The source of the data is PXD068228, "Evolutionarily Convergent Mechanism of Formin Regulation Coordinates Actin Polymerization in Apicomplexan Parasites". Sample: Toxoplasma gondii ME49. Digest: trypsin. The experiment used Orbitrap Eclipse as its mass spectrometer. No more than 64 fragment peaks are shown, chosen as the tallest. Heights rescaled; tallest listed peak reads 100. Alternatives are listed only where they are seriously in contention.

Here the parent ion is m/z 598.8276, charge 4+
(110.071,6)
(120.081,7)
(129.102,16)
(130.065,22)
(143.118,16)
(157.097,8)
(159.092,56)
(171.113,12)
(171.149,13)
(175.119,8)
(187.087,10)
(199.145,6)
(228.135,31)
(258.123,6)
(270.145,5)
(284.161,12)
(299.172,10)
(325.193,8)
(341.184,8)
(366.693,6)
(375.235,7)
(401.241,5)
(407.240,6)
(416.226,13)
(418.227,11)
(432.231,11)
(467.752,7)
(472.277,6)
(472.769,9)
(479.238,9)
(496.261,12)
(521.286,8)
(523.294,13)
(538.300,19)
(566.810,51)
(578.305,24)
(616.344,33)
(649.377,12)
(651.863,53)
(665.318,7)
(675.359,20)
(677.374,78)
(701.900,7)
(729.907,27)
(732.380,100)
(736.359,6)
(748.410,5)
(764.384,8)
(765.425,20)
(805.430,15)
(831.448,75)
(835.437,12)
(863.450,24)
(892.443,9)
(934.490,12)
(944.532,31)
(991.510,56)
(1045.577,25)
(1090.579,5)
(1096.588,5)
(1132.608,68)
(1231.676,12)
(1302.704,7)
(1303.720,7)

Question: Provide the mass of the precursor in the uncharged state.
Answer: With 1.00728 as the proton mass, (m/z − 1.00728) × 4 = 2391.281 Da.

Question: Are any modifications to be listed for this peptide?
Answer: Negative.

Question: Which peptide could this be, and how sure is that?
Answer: VVAHNGVWAGVAVSTLVGHYSLR
Estimated confidence: 0.99

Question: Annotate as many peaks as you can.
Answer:
y1+ 175.119
y3+ 375.235
y4+ 538.300
y5+ 675.359
y6+ 732.380
y6++ 366.693
y7+ 831.448
y7++ 416.226
y8+ 944.532
y8++ 472.769
y9+ 1045.577
y9++ 523.294
y10+ 1132.608
y10++ 566.810
y11+ 1231.676
y11++ 616.344
y12++ 651.863
y14++ 729.907
y15++ 765.425
b2+ 199.145
b4+ 407.240
b5+ 521.286
b6+ 578.305
b7+ 677.374
b8+ 863.450
b8++ 432.231
b9+ 934.490
b9++ 467.752
b10+ 991.510
b10++ 496.261
b11+ 1090.579
a2+ 171.149
a7+ 649.377
int(GV-CO) 129.102
int(VA-CO) 143.118
int(GV) 157.097
int(VA) 171.113
int(AGV) 228.135
int(WA) 258.123
int(AGVA) 299.172
int(VSTL) 401.241
imm. H 110.071
imm. W 159.092

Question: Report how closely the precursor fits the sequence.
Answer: Taking 598.8276 as the calculated m/z, the error equals +0.1 ppm.